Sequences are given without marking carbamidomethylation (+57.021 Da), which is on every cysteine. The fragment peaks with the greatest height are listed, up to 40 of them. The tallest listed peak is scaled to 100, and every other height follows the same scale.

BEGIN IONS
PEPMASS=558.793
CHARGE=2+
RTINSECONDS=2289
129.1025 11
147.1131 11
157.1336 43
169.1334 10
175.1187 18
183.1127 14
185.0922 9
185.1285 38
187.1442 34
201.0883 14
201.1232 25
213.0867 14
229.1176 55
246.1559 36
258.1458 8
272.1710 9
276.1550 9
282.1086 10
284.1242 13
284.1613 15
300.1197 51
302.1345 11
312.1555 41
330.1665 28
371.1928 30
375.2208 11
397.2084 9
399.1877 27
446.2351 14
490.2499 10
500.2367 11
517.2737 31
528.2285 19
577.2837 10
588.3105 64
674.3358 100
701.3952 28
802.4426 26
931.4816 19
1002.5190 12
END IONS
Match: LDTIPSDVEK
Posterior probability: 0.99
Other candidates: none close
Chemical formula: C48H81N11O19
Backbone bonds with an ion: 8 of 9
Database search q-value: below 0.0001
Protein: Tellurite resistance protein (terD, B4EW72)
Residues: 95-104
Peak assignments:
y1-H2O	129.1025
y1	147.1131
a2	201.1232
b2	229.1176
y2-H2O	258.1458
y2	276.1550
PSD-H2O internal	282.1086
SDV-H2O internal	284.1242
PSD internal	300.1197
SDV internal	302.1345
b3-H2O	312.1555
b3	330.1665
y3	375.2208
PSDV internal	399.1877
y4	490.2499
PSDVE internal	528.2285
y5	577.2837
y6	674.3358
Another precursor seems to contribute: LAETLAAAEAR [z=2] - y1 175.1187, b2 185.1285, y2 246.1559, y4 446.2351, y5 517.2737, y6 588.3105, y7 701.3952, y8 802.4426, y9 931.4816, y10 1002.5190

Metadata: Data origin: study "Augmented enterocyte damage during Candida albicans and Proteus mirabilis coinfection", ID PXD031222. Species in the dataset: Candida albicans and Proteus mirabilis HI4320. Conditions of this sample: strain: HI4320; medium: KBM cell culture medium; treatment: none (unconditioned medium); time: 5 h. Protease: trypsin. The experiment used Q Exactive HF as its mass spectrometer.